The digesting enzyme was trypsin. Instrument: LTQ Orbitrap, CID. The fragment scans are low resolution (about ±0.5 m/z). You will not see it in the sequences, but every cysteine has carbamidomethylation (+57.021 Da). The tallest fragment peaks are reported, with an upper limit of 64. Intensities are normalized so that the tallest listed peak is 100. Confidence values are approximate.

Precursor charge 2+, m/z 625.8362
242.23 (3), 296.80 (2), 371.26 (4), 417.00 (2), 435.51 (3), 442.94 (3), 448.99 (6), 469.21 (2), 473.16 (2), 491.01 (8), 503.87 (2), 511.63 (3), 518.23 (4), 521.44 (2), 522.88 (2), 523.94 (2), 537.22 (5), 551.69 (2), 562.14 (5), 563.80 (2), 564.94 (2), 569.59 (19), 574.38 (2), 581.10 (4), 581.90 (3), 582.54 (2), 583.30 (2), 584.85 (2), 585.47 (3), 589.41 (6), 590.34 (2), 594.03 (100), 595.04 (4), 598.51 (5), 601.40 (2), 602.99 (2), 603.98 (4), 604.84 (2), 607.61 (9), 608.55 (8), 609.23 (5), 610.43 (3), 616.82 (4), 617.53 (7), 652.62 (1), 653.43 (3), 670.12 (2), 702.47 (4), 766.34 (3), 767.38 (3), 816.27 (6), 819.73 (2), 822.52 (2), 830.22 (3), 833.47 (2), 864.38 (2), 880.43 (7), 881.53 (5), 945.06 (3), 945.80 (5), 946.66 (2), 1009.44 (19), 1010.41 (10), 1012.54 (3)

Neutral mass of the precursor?
By the relation M = (m/z − 1.00728) × 2, M is 1249.658 Da.

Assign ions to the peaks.
242.23,b2
371.26,b3
569.59,y9 2+
766.34,y6
880.43,y7
1009.44,y8
1010.41,y8 isotope

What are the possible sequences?
#1 IKENLAM(+15.99)M(+15.99)IR (secure)

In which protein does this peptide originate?
pyruvate dehydrogenase (acetyl-transferring) (Tb10.389.0890, Q388X3), residues 47 to 56.